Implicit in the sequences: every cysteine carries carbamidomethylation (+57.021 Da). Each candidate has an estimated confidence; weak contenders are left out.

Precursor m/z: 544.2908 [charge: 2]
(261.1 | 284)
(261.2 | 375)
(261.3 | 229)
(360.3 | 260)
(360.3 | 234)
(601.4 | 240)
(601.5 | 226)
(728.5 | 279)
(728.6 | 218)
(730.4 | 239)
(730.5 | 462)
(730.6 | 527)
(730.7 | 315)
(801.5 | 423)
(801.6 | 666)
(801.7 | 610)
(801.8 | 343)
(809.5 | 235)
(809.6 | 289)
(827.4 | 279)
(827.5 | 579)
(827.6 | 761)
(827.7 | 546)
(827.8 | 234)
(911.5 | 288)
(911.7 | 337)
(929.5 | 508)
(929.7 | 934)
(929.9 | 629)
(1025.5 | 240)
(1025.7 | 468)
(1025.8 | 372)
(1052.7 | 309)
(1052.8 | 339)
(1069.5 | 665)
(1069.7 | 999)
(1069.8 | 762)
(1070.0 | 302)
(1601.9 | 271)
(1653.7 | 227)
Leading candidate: GTQAEQLVNK (0.90)
Mods: none | Chemical formula: C45H78N14O17 | Calculated monoisotopic mass: 1086.5669 Da | Bond coverage: 6 of 9 | Protein: Adenylate kinase (adk, Q6MSP5) | Location: 14-23 | Observed mass: 1086.567 Da | Order not fixed by the main ion series: G1-T2, Q6-L7, N9-K10
Ions assigned: y2 = 261.2; y3 = 360.3; y5 = 601.4; b7 = 728.5; y6 = 730.6; y7 = 801.6; b8-18 = 809.6; b8 = 827.6; y8 = 929.7

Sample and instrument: The study's record names Mycoplasmoides genitalium G37 and Mycoplasma mycoides subsp. capri str. GM12. Protease used: trypsin. The mass spectrometer used for acquisition was LTQ Orbitrap Velos Pro. Fragment tolerance: 0.5 m/z.